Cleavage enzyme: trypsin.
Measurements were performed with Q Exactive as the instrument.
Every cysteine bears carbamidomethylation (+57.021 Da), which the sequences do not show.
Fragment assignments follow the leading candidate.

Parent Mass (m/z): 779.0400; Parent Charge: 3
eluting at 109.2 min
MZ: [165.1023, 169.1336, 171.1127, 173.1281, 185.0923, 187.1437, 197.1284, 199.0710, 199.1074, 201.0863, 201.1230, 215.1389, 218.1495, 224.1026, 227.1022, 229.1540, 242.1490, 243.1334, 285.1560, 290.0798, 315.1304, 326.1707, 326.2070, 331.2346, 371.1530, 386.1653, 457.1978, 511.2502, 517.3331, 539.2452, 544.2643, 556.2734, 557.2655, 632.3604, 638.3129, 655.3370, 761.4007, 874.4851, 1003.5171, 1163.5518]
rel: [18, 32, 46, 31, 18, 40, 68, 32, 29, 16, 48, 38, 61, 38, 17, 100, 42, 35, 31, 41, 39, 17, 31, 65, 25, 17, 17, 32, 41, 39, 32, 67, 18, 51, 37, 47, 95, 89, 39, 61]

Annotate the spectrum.
b2 171.1127 | internal-PS 185.0923 | internal-AE 201.0863 | y2-NH3 201.1230 | internal-EL-CO 215.1389 | y2 218.1495 | b3 242.1490 | internal-EL 243.1334 | internal-NAV 285.1560 | internal-CE 290.0798 | internal-AEN 315.1304 | y3 331.2346 | internal-GPSE 371.1530 | internal-AAEN 386.1653 | y5 517.3331 | b6-NH3 539.2452 | b6 556.2734 | y6 632.3604 | b7-NH3 638.3129 | b7 655.3370 | y7 761.4007 | y8 874.4851 | y9 1003.5171 | y10 1163.5518

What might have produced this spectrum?
#1 VAAENAVGPSEFCELEDSVLAK (confidence 0.99)

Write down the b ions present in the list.
b2, b3, b6 and b7.

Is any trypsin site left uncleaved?
Missed sites: 0.